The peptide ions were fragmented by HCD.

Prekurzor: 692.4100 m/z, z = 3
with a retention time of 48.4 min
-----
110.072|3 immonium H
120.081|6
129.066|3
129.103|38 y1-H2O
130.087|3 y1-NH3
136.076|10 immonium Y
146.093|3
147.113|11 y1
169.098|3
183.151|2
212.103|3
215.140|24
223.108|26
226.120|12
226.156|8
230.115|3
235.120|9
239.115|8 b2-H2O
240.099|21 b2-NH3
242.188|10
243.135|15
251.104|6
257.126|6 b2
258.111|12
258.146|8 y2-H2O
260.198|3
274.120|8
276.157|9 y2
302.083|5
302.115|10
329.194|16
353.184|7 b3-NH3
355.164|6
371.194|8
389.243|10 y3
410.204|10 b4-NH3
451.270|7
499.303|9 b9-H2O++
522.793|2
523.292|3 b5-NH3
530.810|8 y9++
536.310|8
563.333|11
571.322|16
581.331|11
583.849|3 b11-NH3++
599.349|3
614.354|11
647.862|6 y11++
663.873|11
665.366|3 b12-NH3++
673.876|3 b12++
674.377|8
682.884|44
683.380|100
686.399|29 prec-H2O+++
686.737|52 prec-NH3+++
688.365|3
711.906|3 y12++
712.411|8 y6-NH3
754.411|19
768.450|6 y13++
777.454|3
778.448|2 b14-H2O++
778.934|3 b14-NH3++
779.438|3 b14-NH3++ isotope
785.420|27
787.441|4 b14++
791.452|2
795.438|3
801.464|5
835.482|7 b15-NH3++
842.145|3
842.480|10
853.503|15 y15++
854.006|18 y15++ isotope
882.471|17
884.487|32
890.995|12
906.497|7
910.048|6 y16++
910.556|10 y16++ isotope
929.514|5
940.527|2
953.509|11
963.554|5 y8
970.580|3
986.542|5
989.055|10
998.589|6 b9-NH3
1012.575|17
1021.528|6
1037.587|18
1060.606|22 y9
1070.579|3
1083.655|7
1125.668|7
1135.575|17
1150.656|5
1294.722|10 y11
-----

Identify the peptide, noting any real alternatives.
{"QQIGILKPHPAYVQLLEK": "99%"}

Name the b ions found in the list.
b2, b12 and b14.